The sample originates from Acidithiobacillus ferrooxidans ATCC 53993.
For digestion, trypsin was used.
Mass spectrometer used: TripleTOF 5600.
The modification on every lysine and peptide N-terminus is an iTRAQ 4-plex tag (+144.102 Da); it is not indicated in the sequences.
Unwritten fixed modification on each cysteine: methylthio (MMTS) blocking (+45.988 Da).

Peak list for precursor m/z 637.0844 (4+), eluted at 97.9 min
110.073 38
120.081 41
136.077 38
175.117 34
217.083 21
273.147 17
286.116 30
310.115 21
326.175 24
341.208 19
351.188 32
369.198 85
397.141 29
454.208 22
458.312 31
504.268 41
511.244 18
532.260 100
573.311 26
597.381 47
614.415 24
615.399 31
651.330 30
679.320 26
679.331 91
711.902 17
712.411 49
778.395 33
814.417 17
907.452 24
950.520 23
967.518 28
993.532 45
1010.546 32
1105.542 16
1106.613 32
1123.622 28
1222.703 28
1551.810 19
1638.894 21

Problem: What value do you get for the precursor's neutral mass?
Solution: 2544.308 Da, from (m/z − 1.00728) × 4.

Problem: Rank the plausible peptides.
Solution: SHYFVESESLVISGHDGILRR
Reliability: 0.99

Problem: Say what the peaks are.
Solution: 532.260: b3, 679.331: b4, 369.198: b2, 712.411: y6-NH3, 597.381: y5-NH3, 993.532: y9-NH3, 120.081: F immonium, 504.268: a3, 136.077: Y immonium, 110.073: H immonium, 175.117: y1, 778.395: b5, 1010.546: y9, 351.188: b2-H2O, 1106.613: y10-NH3, 651.330: a4, 1222.703: y11, 1123.622: y10, 907.452: b6, 614.415: y5, 217.083: int. ES, 1638.894: y15, 310.115: int. GHD, 341.208: a2, 711.902: y13 2+